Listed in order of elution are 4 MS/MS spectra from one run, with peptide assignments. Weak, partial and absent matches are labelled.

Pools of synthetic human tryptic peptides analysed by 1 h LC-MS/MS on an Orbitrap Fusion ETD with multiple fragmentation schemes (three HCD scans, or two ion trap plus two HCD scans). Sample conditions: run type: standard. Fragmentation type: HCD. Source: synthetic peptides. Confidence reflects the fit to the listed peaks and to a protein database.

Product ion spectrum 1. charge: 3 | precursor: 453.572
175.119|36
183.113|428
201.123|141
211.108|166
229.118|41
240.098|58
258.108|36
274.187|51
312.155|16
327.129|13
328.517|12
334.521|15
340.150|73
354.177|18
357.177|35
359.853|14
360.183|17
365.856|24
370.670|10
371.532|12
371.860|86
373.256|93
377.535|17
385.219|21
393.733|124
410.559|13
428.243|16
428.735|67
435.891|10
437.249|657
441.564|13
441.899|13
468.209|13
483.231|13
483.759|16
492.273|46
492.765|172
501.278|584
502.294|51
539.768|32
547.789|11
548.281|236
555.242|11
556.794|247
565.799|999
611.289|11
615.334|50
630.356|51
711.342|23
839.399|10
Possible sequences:
- EVEQSRQEVVR, probability 99%
Peak identities:
175.119|36 y1
183.113|428 ?
201.123|141 a2
211.108|166 b2-H2O
229.118|41 b2
240.098|58 internal EQ-H2O
258.108|36 internal EQ
274.187|51 y2
312.155|16 ?
327.129|13 ?
328.517|12 ?
334.521|15 y8^3
340.150|73 b3-H2O
354.177|18 ?
357.177|35 internal VEQ
359.853|14 ?
360.183|17 ?
365.856|24 ?
370.670|10 ?
371.532|12 ?
371.860|86 ?
373.256|93 y3
377.535|17 y9^3
385.219|21 y6-NH3^2
393.733|124 y6^2
410.559|13 y10^3
428.243|16 y7-H2O^2
428.735|67 y7-NH3^2
435.891|10 ?
437.249|657 y7^2
441.564|13 ?
441.899|13 ?
468.209|13 b4-H2O
483.231|13 ?
483.759|16 ?
492.273|46 y8-H2O^2
492.765|172 y8-NH3^2
501.278|584 y8^2
502.294|51 y4
539.768|32 ?
547.789|11 ?
548.281|236 ?
555.242|11 b5-H2O
556.794|247 y9-H2O^2
565.799|999 y9^2
611.289|11 ?
615.334|50 y10^2
630.356|51 y5
711.342|23 b6-H2O
839.399|10 b7-H2O

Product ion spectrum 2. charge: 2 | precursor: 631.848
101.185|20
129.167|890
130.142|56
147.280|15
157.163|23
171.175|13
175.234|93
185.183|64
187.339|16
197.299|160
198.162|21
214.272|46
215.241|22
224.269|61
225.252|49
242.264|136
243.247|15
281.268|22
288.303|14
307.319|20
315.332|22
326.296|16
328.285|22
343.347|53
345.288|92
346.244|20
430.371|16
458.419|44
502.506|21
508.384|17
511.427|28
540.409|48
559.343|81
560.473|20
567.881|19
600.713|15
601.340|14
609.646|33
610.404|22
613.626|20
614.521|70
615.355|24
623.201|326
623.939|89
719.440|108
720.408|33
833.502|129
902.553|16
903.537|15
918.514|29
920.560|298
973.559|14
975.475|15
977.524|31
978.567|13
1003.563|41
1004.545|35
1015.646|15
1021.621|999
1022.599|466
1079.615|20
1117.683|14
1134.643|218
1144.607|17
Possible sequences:
- KITSNC(cam)TIGLR, probability 60%
Peak identities:
101.185|20 ?
129.167|890 ?
130.142|56 ?
147.280|15 ?
157.163|23 ?
171.175|13 ?
175.234|93 ?
185.183|64 ?
187.339|16 ?
197.299|160 ?
198.162|21 ?
214.272|46 ?
215.241|22 ?
224.269|61 ?
225.252|49 ?
242.264|136 ?
243.247|15 ?
281.268|22 ?
288.303|14 ?
307.319|20 ?
315.332|22 ?
326.296|16 ?
328.285|22 ?
343.347|53 ?
345.288|92 ?
346.244|20 ?
430.371|16 ?
458.419|44 ?
502.506|21 ?
508.384|17 ?
511.427|28 ?
540.409|48 ?
559.343|81 ?
560.473|20 ?
567.881|19 ?
600.713|15 ?
601.340|14 ?
609.646|33 ?
610.404|22 ?
613.626|20 ?
614.521|70 ?
615.355|24 ?
623.201|326 ?
623.939|89 ?
719.440|108 ?
720.408|33 ?
833.502|129 ?
902.553|16 ?
903.537|15 ?
918.514|29 ?
920.560|298 ?
973.559|14 ?
975.475|15 b9
977.524|31 ?
978.567|13 ?
1003.563|41 ?
1004.545|35 ?
1015.646|15 ?
1021.621|999 ?
1022.599|466 ?
1079.615|20 ?
1117.683|14 ?
1134.643|218 ?
1144.607|17 ?

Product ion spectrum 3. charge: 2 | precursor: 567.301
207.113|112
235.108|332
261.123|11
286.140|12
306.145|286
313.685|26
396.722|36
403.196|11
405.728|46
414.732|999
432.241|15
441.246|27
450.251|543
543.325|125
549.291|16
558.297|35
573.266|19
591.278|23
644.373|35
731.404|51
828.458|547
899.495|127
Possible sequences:
- SFAPSTPLTGR, probability 99%
Peak identities:
207.113|112 a2
235.108|332 b2
261.123|11 ?
286.140|12 internal PST
306.145|286 b3
313.685|26 y6-H2O^2
396.722|36 ?
403.196|11 b4
405.728|46 y8-H2O^2
414.732|999 y8^2
432.241|15 ?
441.246|27 y9-H2O^2
450.251|543 y9^2
543.325|125 y5
549.291|16 ?
558.297|35 precursor-H2O^2
573.266|19 b6-H2O
591.278|23 b6
644.373|35 y6
731.404|51 y7
828.458|547 y8
899.495|127 y9

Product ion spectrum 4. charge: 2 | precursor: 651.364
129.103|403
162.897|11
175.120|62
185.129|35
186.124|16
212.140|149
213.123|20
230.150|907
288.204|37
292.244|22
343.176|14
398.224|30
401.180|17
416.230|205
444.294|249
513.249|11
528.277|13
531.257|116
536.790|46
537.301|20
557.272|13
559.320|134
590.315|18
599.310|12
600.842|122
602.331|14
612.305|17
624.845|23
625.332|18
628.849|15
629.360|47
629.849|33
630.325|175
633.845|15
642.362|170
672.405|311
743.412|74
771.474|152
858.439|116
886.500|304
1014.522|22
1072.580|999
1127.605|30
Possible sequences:
- TKWDVLDGVIR, probability 99%
Peak identities:
129.103|403 ?
162.897|11 ?
175.120|62 y1
185.129|35 ?
186.124|16 ?
212.140|149 b2-H2O
213.123|20 b2-NH3
230.150|907 b2
288.204|37 y2
292.244|22 ?
343.176|14 ?
398.224|30 b3-H2O
401.180|17 internal WDV
416.230|205 b3
444.294|249 y4
513.249|11 b4-H2O
528.277|13 y9-NH3^2
531.257|116 b4
536.790|46 y9^2
537.301|20 ?
557.272|13 ?
559.320|134 y5
590.315|18 ?
599.310|12 ?
600.842|122 y10^2
602.331|14 a5
612.305|17 ?
624.845|23 ?
625.332|18 ?
628.849|15 ?
629.360|47 ?
629.849|33 ?
630.325|175 b5
633.845|15 ?
642.362|170 precursor-H2O^2
672.405|311 y6
743.412|74 b6
771.474|152 y7
858.439|116 b7
886.500|304 y8
1014.522|22 b9
1072.580|999 y9
1127.605|30 b10